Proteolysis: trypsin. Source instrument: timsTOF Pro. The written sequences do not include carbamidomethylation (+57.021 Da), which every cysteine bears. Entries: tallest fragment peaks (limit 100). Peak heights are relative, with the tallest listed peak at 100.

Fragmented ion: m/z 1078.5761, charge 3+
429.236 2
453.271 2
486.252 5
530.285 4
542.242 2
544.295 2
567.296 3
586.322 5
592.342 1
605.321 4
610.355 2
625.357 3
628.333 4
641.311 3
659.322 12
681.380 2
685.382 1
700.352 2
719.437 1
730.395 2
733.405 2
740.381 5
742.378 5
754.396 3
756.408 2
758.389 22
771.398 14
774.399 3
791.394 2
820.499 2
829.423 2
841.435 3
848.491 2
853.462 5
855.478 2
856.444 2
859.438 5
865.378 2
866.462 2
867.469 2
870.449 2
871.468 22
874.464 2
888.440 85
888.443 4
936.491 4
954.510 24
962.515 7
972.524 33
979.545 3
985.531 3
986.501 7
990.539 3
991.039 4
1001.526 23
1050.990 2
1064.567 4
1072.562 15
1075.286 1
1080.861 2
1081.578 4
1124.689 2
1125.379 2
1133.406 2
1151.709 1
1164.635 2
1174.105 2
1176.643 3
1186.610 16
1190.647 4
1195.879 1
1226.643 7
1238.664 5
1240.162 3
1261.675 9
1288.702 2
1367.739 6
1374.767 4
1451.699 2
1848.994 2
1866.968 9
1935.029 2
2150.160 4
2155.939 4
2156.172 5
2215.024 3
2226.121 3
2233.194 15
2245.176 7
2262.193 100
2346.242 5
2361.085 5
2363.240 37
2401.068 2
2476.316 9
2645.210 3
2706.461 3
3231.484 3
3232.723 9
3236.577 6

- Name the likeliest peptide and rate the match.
  VSELTEVLTPGQLPLLEDINALPADETLSR (prob. 0.99)

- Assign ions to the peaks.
  2262.193: y21 | 2363.240: y22 | 972.524: b9 | 954.510: b9-H2O | 1001.526: y9 | 758.389: b7 | 871.468: b8 | 1186.610: y11 | 1072.562: y10 | 2233.194: b21 | 659.322: b6 | 1866.968: y17 | 2476.316: y23 | 2245.176: y21-NH3 | 1367.739: b13 | 2346.242: b22 | 740.381: b7-H2O | 1238.664: y23(2+) | 853.462: b8-H2O | 888.443: y8 | 991.039: y18(2+)+i | 530.285: b5 | 605.321: y5 | 641.311: b6-H2O | 990.539: y18(2+) | 681.380: PLLEDI internal | 730.395: a7 | 429.236: b4 | 1935.029: b18 | 453.271: PLLE internal | 1848.994: y17-H2O | 791.394: y7
Further peaks fit a co-eluting peptide: EISGVVDAVFNYGDNM(ox)YIIQGDQVYIYK, charge 3, m/z 1077.18; its peaks: 486.252: b5 | 586.322: y4 | 700.352: b7 | 870.449: b9 | 1226.643: y10 | 2645.210: y22